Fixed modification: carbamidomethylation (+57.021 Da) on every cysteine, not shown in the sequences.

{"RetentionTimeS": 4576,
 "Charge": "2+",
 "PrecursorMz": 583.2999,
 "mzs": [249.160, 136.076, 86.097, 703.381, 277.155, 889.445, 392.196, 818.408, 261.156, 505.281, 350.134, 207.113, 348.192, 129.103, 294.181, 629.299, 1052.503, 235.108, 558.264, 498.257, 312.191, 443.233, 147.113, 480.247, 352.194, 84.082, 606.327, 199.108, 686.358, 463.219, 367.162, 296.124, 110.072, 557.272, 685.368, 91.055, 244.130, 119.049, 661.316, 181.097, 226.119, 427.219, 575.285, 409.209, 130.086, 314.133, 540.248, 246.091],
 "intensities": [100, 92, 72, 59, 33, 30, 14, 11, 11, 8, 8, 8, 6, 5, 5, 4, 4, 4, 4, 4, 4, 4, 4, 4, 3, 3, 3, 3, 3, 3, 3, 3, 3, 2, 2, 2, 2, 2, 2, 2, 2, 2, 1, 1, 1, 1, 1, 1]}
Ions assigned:
- y1+ +K, 147.113
- y2+ +N, 261.156
- y3+ +M, 392.196
- y4+ +L, 505.281
- y5+ +T, 606.327
- y6+ +P, 703.381
- y6++, 352.194
- y7+ +D, 818.408
- y8+ +A, 889.445
- y9+ +Y, 1052.503
- b2+ +IY, 277.155
- b3+ +A, 348.192
- b4+ +D, 463.219
- b6+ +PT, 661.316
- y1-H2O+, 129.103
- y1-NH3+, 130.086
- y2-NH3+, 244.130
- y6-H2O+, 685.368
- y6-NH3+, 686.358
- a2+, 249.160
- internal PT-H2O, 181.097
- internal PT, 199.108
- internal YA-CO, 207.113
- internal YA, 235.108
- internal MN, 246.091
- internal PTL-H2O, 294.181
- internal DPT-H2O, 296.124
- internal PTL, 312.191
- internal DPT, 314.133
- internal YAD, 350.134
- internal DPTL, 427.219
- internal PTLM, 443.233
- internal PTLMN, 557.272
- immonium K-NH3, 84.082
- immonium L/I, 86.097
- immonium Y, 136.076
Ranked matches: {"IYADPTLMNK": "confident, 99%"}
Modifications: none; Chemical formula: C52H84N12O16S; Theoretical neutral mass: 1164.5849 Da; Error: +0.3 ppm; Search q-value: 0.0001; Measured neutral mass: 1164.585 Da

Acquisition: Experimental condition: organism: Helicobacter pylori. Peptides were produced with trypsin as the protease.